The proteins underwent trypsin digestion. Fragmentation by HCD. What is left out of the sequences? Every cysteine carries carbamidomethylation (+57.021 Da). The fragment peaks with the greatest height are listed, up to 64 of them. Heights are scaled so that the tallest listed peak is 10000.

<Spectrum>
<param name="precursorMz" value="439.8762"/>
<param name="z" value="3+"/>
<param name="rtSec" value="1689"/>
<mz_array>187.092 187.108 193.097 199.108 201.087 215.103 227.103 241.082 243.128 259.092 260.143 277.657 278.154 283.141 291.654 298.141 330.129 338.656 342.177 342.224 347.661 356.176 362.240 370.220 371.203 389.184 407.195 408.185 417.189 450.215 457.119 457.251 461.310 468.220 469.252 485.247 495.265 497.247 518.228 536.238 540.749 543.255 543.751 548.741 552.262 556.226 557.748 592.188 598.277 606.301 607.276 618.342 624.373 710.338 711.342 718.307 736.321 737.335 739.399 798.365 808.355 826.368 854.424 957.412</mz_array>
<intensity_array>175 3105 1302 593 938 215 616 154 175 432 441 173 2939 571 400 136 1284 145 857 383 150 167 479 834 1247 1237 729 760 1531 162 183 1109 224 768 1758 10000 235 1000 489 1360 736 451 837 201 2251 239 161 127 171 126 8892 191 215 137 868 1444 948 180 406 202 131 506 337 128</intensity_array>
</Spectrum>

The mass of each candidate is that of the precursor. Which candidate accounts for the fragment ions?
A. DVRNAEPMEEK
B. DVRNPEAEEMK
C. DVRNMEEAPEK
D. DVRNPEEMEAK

Answer: B
Matched b and y ion counts: 7 for A, 14 for B, 7 for C and 11 for D.

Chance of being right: 99%
Fragment annotation: 278.154 y2+, 407.195 y3+, 536.238 y4+, 607.276 y5+, 736.321 y6+, 417.189 y7++, 552.262 y9++, 215.103 b2+, 371.203 b3+, 485.247 b4+, 243.128 b4++, 291.654 b5++, 711.342 b6+, 356.176 b6++, 260.143 y2-H2O+, 389.184 y3-H2O+, 518.228 y4-H2O+, 718.307 y6-H2O+, 408.185 y7-H2O++, 543.255 y9-H2O++, 543.751 y9-NH3++, 468.220 b4-NH3+, 283.141 b5-NH3++, 347.661 b6-NH3++, 187.108 a2+, 457.251 a4+, 199.108 internal PE-CO, 201.087 internal EA, 227.103 internal PE, 241.082 internal EE-H2O, 259.092 internal EE, 298.141 internal PEA, 330.129 internal EAE, 370.220 internal VRN, 497.247 internal RNPE, 556.226 internal PEAEE
Likely also present: GYEDDDYVSKK, charge 3, m/z 440.20; its peaks: 362.240 y3+, 461.310 y4+, 624.373 y5+, 739.399 y6+, 854.424 y7+